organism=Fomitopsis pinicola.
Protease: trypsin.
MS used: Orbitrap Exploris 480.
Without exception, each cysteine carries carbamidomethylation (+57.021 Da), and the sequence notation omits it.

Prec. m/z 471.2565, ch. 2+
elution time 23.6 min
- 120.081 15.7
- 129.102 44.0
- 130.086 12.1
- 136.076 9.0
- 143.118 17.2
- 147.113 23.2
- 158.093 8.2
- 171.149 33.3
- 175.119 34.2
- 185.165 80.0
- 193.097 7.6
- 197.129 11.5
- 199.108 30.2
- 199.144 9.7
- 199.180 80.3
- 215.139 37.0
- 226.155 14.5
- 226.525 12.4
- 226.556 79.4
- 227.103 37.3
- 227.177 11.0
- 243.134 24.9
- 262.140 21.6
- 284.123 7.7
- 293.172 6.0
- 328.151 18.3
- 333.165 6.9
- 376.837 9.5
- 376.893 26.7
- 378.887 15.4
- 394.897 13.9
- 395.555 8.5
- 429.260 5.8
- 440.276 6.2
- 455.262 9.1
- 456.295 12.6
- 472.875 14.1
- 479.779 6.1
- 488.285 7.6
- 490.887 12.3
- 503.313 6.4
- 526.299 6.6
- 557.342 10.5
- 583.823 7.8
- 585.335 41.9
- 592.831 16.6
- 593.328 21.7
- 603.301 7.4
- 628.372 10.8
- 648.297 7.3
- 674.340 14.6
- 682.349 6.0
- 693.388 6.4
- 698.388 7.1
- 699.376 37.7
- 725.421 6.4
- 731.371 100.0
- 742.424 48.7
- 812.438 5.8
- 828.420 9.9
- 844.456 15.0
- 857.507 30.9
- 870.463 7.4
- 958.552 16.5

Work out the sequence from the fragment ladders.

Precursor: m/z 471.2565; charge: 2+; neutral mass: 940.498 Da.

In the y series, reading runs from the C-terminus and begins at water plus a proton (19.018):
y1 175.119: +156.101 = R
y ion 488.285: +313.166 = residues not identified by this step
y ion 585.335: +97.050 = P
y ion 699.376: +114.041 = N
y ion 828.420: +129.044 = E
Taking the last y ion from MH+ leaves 113.09 = L/I

These singly charged ions give only part of the sequence: LENP[gap 313.166]R. Leu and Ile weigh the same, so both are written L.

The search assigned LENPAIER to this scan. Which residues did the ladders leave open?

313.166: AIE, 313.164 by calculation
The peptide's calculated mass is 940.498 Da.

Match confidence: confident
What each peak is: 158.093 is y1-NH3; 175.119 is y1; 215.139 is a2; 243.134 is b2; 293.172 is y5²⁺; 488.285 is y4; 585.335 is y5; 682.349 is y6-NH3; 699.376 is y6; 828.420 is y7